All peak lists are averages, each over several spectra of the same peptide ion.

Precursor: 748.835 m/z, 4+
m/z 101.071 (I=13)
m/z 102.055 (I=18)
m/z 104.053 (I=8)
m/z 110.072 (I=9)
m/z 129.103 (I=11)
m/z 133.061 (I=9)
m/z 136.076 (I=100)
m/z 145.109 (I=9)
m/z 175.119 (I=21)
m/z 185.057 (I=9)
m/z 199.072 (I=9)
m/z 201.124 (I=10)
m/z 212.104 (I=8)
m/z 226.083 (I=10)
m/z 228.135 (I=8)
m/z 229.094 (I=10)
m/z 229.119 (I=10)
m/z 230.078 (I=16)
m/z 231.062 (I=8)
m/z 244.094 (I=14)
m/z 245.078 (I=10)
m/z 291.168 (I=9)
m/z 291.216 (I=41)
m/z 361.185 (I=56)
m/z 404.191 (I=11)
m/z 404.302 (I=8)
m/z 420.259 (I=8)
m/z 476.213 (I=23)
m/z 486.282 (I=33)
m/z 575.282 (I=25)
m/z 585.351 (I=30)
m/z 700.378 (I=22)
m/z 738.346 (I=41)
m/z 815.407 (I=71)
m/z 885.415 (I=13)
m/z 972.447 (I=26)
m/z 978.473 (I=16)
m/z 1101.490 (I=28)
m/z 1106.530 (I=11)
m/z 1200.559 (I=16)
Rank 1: [iTRAQ4plex]-LNNVDDYQNDDENVVESFYVDGER (very high)
Modified residues: an iTRAQ 4-plex tag on the N-terminus
Chemical formula: C124[13C]3H186N33[15N]O50
Order taken from the database: L1-N3, N9-V14, G22-E23
Fragment ions: 101.071 imm Q, 102.055 imm E, 136.076 imm Y, 145.109 whole tag, 175.119 y1+, 201.124 internal-VE-CO, 226.083 internal-EN-H2O, 229.094 internal-NN, 229.119 internal-VE, 230.078 internal-ND, 231.062 internal-DD, 244.094 internal-EN, 245.078 internal-DE, 361.185 y3+, 476.213 y4+, 486.282 b3+, 575.282 y5+, 585.351 b4+, 700.378 b5+, 738.346 y6+, 815.407 b6+, 885.415 y7+, 972.447 y8+, 978.473 b7+, 1101.490 y9+, 1106.530 b8+, 1200.559 y10+

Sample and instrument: The sample derives from Plasmodium falciparum. Fragmented by HCD.